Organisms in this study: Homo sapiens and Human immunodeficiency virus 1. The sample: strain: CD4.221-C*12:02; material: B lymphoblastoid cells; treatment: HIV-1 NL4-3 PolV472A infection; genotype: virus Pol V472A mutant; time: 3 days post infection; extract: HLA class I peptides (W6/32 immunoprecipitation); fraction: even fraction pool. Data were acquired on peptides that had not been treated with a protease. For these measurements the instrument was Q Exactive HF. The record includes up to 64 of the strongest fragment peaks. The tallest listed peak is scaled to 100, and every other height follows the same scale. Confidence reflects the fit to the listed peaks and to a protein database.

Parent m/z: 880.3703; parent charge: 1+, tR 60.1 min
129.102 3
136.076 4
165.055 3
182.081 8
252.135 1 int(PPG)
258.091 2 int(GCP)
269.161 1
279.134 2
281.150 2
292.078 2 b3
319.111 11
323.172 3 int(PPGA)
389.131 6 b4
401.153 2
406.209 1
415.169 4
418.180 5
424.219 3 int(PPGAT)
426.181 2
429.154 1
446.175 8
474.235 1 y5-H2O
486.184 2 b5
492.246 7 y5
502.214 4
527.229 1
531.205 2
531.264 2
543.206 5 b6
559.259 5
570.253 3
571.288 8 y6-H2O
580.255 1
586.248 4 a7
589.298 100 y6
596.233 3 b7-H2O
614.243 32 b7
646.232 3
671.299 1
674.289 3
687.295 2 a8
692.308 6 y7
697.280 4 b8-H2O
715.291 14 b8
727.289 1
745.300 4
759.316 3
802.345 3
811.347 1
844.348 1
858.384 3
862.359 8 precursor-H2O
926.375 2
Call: MGCPPGATF
Estimated confidence: secure, 99%
Other candidates: none in contention
Calculated monoisotopic mass: 879.3619 Da | Intensity explained: 68% | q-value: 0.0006 | Species: Homo sapiens | Measured neutral mass: 879.363 Da